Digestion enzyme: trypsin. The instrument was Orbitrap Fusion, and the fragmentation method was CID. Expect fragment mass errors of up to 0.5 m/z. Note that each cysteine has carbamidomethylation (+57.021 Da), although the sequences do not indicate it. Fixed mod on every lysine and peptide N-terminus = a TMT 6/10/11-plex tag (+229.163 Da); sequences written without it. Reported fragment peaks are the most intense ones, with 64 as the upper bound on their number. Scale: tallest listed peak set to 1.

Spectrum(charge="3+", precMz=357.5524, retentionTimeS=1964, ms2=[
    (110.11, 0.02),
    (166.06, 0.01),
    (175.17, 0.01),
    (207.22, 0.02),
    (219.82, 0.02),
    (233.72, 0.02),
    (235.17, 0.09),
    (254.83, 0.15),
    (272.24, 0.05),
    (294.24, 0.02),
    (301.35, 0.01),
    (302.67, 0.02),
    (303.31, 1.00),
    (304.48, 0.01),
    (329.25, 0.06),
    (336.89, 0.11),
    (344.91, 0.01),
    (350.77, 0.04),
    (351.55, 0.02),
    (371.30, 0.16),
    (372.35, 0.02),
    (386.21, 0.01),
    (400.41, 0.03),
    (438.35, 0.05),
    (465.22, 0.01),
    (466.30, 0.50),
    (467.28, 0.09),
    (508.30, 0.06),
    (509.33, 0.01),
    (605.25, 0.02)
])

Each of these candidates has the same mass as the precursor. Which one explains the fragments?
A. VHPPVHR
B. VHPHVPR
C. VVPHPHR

The answer is B, VHPHVPR.

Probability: 99%
What each peak is: 303.31 = y5++, 466.30 = b2, 371.30 = y3, 254.83 = y4++, 467.28 = b2 isotope, 508.30 = y4, 329.25 = b1, 272.24 = y2, 438.35 = a2, 350.77 = b4++, 400.41 = b5++, 372.35 = y3 isotope, 509.33 = y4 isotope